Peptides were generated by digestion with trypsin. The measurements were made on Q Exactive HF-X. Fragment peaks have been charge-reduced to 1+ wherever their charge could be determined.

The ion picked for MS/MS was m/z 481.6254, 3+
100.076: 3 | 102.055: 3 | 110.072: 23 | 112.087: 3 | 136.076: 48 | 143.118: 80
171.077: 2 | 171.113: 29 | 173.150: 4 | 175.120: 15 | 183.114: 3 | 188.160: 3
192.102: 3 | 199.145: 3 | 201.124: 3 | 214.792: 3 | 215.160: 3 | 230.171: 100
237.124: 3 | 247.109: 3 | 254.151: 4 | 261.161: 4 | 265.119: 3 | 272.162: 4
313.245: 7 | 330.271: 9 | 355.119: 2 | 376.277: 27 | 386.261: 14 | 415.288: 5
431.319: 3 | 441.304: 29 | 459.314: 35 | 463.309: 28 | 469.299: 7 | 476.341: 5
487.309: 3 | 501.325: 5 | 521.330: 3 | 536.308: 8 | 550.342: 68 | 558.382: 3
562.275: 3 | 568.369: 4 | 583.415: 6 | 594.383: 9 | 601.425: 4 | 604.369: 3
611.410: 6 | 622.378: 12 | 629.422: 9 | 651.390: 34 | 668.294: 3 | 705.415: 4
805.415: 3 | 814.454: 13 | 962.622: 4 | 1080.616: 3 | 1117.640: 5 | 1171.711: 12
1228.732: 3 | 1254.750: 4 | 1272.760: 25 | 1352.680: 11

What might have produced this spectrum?
  AVTK[+229.1629]YTSSK[+229.1629]	99%

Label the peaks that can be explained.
{"y_1": 376.28, "y_2": 463.31, "y_3": 550.34, "y_4": 651.39, "y_5": 814.45, "y_6": 1171.71, "y_7": 1272.76, "b_2": 171.11, "b_3": 272.16, "b_4": 629.42, "y_7-H2O": 1254.75, "b_3-H2O": 254.15, "b_4-H2O": 611.41, "a_2": 143.12, "a_4": 601.43, "int VT-H2O": 183.11, "int VT": 201.12, "int YT-CO": 237.12, "int YT-H2O": 247.11, "int YT": 265.12, "int TK[+229.1629]-CO": 431.32, "int TK[+229.1629]-H2O": 441.30, "int TK[+229.1629]": 459.31, "int K[+229.1629]Y": 521.33, "int VTK[+229.1629]": 558.38, "int TK[+229.1629]Y-H2O": 604.37, "int TK[+229.1629]Y": 622.38, "immonium Y": 136.08, "cleaved tag": 230.17}

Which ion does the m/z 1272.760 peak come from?
Ion: y_7. m/z: 1272.760. Corresponds to the last 7 residues (TKYTSSK), charge 1+.

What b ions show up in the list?
b2, b3 and b4.